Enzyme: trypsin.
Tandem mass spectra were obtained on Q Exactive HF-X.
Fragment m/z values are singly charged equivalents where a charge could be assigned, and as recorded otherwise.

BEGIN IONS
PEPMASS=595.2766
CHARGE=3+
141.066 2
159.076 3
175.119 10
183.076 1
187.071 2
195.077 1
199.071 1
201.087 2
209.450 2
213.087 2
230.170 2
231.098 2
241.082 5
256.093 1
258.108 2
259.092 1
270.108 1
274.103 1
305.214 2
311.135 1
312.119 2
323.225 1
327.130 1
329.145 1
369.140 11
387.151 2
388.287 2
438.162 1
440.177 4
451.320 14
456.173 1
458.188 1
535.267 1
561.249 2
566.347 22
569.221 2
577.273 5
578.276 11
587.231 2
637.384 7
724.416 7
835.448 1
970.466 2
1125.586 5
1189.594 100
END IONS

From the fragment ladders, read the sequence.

Precursor: m/z 595.2766; charge: 3+; neutral mass: 1782.808 Da.

The y ladder begins at 19.018 (water plus a proton) and is read from the C-terminus:
y1 451.320: +432.302 = K(+304.21)
y2 566.347: +115.027 = D
y3 637.384: +71.037 = A
y4 724.416: +87.032 = S
From the final y ion to the whole peptide (MH+): 1059.40 = a stretch that the mass alone does not identify

b series, N-terminal end first, starting from the mass of a proton (1.007):
b2 259.092: +258.085 = tentatively E + E
b3 387.151: +128.059 = Q
b4 458.188: +71.037 = A
b5 587.231: +129.043 = E

Given the precursor mass, the b ion at 587.231 and the y ion at 724.416 break bonds that are 473.18 apart: a stretch that the mass alone does not identify

That gives [gap 258.085]QAE[gap 473.18]SADK[+304.2071]; these steps do not settle the rest.

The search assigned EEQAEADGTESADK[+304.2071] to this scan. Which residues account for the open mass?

- EE: calculated 258.085, observed 258.085
- ADGTE: calculated 473.176, observed 473.18
Whole peptide: calculated 1782.808 Da, measured 1782.808.

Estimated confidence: almost certain, 99%
Ions assigned: [(231.098, "a2"), (241.082, "b2-H2O"), (256.093, "internal-DGT-H2O"), (259.092, "b2"), (274.103, "internal-DGT"), (305.214, "whole tag"), (311.135, "internal-EQA-H2O"), (329.145, "internal-EQA"), (369.140, "b3-H2O"), (387.151, "b3"), (440.177, "b4-H2O"), (451.320, "y1"), (458.188, "b4"), (566.347, "y2"), (569.221, "b5-H2O"), (587.231, "b5"), (637.384, "y3"), (724.416, "y4"), (835.448, "y5-H2O")]